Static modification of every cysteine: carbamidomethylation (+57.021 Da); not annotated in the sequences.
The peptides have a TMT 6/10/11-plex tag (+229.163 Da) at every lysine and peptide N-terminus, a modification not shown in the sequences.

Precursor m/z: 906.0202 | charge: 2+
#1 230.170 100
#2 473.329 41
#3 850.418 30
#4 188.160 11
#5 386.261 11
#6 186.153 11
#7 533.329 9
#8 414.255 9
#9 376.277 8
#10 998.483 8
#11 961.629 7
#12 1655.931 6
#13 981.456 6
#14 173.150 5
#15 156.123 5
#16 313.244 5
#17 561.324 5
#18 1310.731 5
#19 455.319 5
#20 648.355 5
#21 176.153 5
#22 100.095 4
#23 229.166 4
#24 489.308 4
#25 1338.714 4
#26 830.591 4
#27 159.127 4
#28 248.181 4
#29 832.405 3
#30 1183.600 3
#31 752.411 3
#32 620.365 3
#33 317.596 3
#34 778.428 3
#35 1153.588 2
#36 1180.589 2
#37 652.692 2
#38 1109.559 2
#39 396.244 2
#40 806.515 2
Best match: PSFSSDMKPK
Match probability: 99%
Next best: none
Formula: C73[13C]12H138N15[15N]3O22S | Calculated monoisotopic mass: 1810.0267 Da | Precursor error: -0.5 ppm | Share of listed intensity explained: 72% | Cleavages seen: 7 of 9 | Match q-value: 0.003 | Organism: Homo sapiens | Observed mass: 1810.026 Da
Peaks accounted for:
y1+ 376.277
y2+ 473.329
y3+ 830.591
y4+ 961.629
b2+ 414.255
b3+ 561.324
b4+ 648.355
b6+ 850.418
b7+ 981.456
b8+ 1338.714
y2-H2O+ 455.319
b2-H2O+ 396.244
b6-H2O+ 832.405
a2+ 386.261
a3+ 533.329
a4+ 620.365
int(MK) 489.308
tag ion 230.170

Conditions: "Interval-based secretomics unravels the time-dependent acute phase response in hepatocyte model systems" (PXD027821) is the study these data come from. Taxonomy: Homo sapiens. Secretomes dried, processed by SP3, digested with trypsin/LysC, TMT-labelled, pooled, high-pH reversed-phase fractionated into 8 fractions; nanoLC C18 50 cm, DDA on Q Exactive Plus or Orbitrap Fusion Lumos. Recorded for this sample: material: secretome (cell culture supernatant). Digestion protease: trypsin.